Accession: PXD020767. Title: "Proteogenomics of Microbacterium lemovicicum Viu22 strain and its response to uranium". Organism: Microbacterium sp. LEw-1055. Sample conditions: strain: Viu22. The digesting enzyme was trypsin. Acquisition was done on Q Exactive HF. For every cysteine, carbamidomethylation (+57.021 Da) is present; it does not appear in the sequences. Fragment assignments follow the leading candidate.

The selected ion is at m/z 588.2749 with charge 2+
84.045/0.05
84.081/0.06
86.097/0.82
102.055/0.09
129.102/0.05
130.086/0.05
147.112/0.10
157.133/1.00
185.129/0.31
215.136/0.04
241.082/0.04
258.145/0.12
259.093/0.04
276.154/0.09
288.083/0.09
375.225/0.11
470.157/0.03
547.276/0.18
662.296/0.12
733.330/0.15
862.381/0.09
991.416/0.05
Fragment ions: 147.112 (y1), 276.154 (y2), 375.225 (y3), 547.276 (y5), 662.296 (y6), 733.330 (y7), 862.381 (y8), 991.416 (y9), 185.129 (b2), 129.102 (y1-H2O), 130.086 (y1-NH3), 258.145 (y2-H2O), 157.133 (a2), 241.082 (internal EE-H2O), 259.093 (internal EE), 288.083 (internal DGD), 84.045 (imm E-H2O), 84.081 (imm K-NH3), 86.097 (imm L/I), 102.055 (imm E)
Putative peptide: ALEEADGDVEK
Assignment confidence: 99%
Calculated monoisotopic mass: 1174.5354 Da | Precursor error: -0.1 ppm | Explained intensity: 98% | Cleavages seen: 8 of 10 | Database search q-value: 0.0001 | Protein match: Elongation factor Ts (tsf, A0A4Y3QPW3) | Residues: 26-36 | Precursor neutral mass: 1174.535 Da | Residues the ladder does not order: A1-L2, G7-D8